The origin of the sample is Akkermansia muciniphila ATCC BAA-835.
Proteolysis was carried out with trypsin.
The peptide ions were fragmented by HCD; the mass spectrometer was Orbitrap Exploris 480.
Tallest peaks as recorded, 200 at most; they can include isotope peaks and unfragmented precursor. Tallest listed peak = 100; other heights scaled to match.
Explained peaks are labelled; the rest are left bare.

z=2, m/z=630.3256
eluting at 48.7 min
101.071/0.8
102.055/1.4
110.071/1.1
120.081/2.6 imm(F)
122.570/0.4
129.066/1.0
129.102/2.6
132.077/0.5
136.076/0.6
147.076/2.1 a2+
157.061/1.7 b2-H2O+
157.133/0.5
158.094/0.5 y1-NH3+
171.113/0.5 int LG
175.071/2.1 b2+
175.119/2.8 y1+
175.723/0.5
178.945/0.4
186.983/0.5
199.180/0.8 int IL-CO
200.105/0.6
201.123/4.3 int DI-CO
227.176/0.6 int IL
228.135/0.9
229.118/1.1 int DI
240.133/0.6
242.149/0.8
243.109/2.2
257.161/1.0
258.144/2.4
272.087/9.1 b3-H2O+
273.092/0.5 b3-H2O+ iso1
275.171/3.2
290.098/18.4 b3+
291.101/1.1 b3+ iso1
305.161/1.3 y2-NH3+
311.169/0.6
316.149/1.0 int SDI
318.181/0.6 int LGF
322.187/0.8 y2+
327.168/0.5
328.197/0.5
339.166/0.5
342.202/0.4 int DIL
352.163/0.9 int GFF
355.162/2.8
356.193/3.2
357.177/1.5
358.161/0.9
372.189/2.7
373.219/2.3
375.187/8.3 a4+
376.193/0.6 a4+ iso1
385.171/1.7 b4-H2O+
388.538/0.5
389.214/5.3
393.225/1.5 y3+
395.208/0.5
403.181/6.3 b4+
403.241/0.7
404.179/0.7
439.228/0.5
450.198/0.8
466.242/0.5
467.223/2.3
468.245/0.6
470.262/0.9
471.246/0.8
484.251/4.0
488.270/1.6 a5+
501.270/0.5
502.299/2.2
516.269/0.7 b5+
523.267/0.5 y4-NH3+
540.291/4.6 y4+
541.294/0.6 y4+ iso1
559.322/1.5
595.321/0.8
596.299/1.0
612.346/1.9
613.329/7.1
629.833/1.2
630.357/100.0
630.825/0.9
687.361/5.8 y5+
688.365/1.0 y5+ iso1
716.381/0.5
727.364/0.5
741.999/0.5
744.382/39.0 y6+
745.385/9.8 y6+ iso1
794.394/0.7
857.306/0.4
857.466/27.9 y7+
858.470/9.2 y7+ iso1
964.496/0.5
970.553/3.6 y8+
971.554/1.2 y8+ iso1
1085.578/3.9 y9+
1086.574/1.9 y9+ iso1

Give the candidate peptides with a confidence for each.
SSDILGFFAFR (99%)

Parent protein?
Transporter, hydrophobe/amphiphile efflux-1 (HAE1) family (Amuc_2030, B2UP69), residues 134 to 144.

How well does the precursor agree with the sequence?
Calculation gives m/z 630.3246, hence an error of +1.6 ppm.